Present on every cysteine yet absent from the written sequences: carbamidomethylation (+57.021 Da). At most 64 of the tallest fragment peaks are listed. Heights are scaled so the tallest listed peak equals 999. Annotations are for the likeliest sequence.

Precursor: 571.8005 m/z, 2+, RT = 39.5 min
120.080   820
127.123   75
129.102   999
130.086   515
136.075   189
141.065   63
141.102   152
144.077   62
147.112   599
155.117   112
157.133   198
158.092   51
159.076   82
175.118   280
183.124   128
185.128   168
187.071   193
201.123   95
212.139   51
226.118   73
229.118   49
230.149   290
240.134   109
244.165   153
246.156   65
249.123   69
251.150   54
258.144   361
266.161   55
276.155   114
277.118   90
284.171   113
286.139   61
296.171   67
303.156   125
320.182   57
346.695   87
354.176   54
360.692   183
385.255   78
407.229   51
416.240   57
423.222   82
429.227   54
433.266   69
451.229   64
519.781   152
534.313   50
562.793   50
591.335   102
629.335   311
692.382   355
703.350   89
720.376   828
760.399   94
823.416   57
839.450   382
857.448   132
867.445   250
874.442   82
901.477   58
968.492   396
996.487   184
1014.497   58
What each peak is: y_1 147.112; y_2 276.155; y_3 423.222; y_7 823.416; b_1 183.124; b_2 320.182; b_3 433.266; b_4 534.313; b_5 591.335; b_5²⁺ 296.171; b_6 720.376; b_6²⁺ 360.692; b_7 867.445; b_8 996.487; y_1-H2O 129.102; y_1-NH3 130.086; y_2-H2O 258.144; b_2-NH3 303.156; b_3-NH3 416.240; b_6-NH3 703.350; a_6 692.382; a_7 839.450; a_8 968.492; parent-H2O²⁺ 562.793; internal TG-H2O 141.065; internal TG 159.076; internal GE 187.071; internal EF-CO 249.123; internal HL 251.150; internal EF 277.118; imm. F 120.080
Peptide: (+26)-RHLTGEFEK [0.85]; else another sequence or form [0.15]
Calculated mass: 1141.5880 Da; Precursor error: -1.4 ppm; Share of listed intensity explained: 67%; Bonds covered: 8 of 8; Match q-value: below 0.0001; Species: Homo sapiens; Measured neutral mass: 1141.586 Da

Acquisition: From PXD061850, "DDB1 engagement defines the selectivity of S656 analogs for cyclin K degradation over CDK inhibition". Sample organism: Homo sapiens. Conditions of this sample: strain: OCI-AML5; material: cells. The sample was digested using trypsin. MS2 spectra: HCD, acquired on Q Exactive HF.